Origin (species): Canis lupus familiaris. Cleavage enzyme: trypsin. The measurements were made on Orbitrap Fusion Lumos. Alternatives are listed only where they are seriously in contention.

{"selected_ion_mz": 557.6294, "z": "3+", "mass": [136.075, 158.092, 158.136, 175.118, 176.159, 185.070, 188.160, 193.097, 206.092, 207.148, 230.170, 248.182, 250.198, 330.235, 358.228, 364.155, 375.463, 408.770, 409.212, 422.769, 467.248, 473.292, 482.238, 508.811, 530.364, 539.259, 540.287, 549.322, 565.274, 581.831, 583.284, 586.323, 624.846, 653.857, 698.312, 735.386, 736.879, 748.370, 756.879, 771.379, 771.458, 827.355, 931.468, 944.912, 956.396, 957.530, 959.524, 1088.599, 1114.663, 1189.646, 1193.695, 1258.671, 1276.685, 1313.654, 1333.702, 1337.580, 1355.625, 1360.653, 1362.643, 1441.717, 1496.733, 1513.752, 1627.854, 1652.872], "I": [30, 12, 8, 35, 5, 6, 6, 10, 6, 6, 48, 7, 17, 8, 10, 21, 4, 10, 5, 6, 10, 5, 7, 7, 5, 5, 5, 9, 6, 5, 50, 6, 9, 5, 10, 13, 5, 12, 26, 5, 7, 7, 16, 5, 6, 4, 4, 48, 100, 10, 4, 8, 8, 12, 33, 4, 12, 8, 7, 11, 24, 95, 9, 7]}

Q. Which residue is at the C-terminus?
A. Arginine, i.e. R.

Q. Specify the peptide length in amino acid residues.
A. 10 residues long.

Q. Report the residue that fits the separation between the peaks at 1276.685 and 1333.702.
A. Spacing 57.017 -> glycine (G), residue mass 57.021.

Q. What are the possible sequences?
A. [+229.1629]-QK[+229.1629]EEDTSGYR
Confidence: 0.99

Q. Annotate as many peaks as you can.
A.
- immonium Y, 136.08
- y1-NH3+, 158.09
- y1+, 175.12
- tag ion, 230.17
- a1+, 330.24
- b1+, 358.23
- b3++, 422.77
- y4+, 482.24
- y5-H2O+, 565.27
- y5+, 583.28
- b6-H2O++, 586.32
- y6+, 698.31
- y7+, 827.36
- y8+, 956.40
- b5+, 1088.60
- b6+, 1189.65
- b7-H2O+, 1258.67
- b7+, 1276.69
- y9+, 1313.65
- b8+, 1333.70

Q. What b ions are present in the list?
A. b1, b3, b5, b6, b7 and b8.